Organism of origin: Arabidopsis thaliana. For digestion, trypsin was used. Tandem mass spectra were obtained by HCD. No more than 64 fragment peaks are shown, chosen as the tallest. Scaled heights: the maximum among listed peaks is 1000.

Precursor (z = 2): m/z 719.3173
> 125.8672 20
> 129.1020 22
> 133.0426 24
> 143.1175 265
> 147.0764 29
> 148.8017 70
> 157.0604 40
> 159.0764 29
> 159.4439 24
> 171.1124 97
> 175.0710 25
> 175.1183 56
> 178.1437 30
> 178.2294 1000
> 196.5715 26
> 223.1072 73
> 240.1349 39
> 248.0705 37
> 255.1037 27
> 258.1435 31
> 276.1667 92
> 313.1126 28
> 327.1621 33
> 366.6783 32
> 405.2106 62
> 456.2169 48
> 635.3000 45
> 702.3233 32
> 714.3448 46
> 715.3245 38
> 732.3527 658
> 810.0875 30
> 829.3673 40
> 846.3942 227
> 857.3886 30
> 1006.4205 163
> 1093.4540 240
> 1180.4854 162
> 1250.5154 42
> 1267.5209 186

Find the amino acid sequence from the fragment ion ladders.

The neutral mass is 1436.620 Da for the 2+ precursor at m/z 719.3173.

For the y series, read from the C-terminus and start from water plus a proton (19.018):
y1 175.1183: +156.1005 = R
y2 276.1667: +101.0484 = T
y3 405.2106: +129.0439 = E
y5 635.3000: +230.0894 = perhaps E + T, or M + V (order unknown)
y6 732.3527: +97.0527 = P
y7 846.3942: +114.0415 = N
y8 1006.4205: +160.0263 = C(+57.02)
y9 1093.4540: +87.0335 = S
y10 1180.4854: +87.0314 = S
y11 1267.5209: +87.0355 = S
How far from the last y ion to MH+? 170.11 = perhaps A + V, or G + L/I (order unknown)

From the N-terminus, the b series, with one proton (1.007) as its origin:
b2 171.1124: +170.1051 = perhaps A + V, or G + L/I (order unknown)
b3 258.1435: +87.0311 = S

From these steps alone: {170.1051}SSSC[Carbamidomethyl]NP{230.0894}ETR.

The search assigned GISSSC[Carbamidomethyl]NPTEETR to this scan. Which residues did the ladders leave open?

170.1051 = GI (calculated 170.106)
230.0894 = TE (calculated 230.090)
Peptide mass: 1436.620 Da (calculated).

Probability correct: 99%
Fragment ions: y1 175.1183 | y2 276.1667 | y3 405.2106 | y5 635.3000 | y6 732.3527 | y6²⁺ 366.6783 | y7 846.3942 | y8 1006.4205 | y9 1093.4540 | y10 1180.4854 | y11 1267.5209 | b2 171.1124 | b3 258.1435 | y6-H2O 714.3448 | y6-NH3 715.3245 | y7-NH3 829.3673 | b3-H2O 240.1349 | b4-H2O 327.1621 | a2 143.1175 | internal-SS-CO 147.0764 | internal-SS-H2O 157.0604 | internal-SS 175.0710 | internal-SC[Carbamidomethyl] 248.0705 | imm C(cam) 133.0426